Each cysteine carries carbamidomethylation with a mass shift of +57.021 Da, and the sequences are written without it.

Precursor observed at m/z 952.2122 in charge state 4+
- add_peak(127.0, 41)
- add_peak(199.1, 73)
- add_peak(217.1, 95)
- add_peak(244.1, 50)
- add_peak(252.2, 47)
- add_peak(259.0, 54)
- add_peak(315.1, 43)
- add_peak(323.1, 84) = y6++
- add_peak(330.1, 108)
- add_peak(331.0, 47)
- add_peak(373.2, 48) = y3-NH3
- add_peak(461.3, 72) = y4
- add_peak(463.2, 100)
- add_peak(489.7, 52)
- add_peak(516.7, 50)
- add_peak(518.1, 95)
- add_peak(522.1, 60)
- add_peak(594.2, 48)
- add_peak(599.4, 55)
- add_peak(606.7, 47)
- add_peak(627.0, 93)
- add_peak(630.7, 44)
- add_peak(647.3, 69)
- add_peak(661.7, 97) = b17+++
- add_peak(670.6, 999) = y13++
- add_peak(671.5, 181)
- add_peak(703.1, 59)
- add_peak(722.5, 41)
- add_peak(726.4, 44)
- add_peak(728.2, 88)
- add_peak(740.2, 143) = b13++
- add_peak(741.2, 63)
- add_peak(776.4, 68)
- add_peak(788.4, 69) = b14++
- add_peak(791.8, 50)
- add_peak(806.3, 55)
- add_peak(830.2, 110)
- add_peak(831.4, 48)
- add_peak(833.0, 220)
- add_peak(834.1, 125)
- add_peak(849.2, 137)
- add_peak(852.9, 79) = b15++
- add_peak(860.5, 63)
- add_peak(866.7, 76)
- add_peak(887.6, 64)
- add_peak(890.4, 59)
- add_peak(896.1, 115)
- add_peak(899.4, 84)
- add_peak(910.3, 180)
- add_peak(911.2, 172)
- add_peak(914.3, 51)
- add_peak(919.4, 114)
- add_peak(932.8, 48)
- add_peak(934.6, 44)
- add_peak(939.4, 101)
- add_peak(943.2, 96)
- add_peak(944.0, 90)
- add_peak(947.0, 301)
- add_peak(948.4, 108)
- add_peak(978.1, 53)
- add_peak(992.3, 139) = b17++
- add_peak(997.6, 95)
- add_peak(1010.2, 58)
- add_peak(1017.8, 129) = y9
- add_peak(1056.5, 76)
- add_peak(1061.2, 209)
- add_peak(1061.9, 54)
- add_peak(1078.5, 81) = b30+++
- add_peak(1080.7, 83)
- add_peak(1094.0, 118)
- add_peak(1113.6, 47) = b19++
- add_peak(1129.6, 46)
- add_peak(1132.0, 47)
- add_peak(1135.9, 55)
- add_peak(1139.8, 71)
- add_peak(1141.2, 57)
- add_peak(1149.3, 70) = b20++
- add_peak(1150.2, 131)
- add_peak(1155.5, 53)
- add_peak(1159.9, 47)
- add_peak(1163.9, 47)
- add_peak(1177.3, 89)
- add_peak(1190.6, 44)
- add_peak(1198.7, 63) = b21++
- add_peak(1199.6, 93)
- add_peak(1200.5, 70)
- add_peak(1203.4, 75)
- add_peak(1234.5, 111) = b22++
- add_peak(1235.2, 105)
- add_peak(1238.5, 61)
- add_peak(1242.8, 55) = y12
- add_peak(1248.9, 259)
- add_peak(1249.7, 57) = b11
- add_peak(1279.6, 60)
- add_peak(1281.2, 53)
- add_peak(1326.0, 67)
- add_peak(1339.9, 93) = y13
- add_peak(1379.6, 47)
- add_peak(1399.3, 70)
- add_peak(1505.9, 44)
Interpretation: [+43.0058]-VITHENRPATSDNPEDYQDAVAPPGAPFQALATNR (very weak, 35%)
Precursor neutral mass: 3804.820 Da

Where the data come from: Sample organism: Methylorubrum extorquens PA1. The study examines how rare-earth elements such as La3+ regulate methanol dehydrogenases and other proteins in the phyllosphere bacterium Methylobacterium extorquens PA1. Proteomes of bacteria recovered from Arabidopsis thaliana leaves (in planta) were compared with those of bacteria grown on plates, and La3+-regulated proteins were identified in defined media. The sample was digested using trypsin. The mass spectrometer used was Orbitrap Fusion, with HCD as the fragmentation method. The fragment scans are low resolution (about ±0.5 m/z).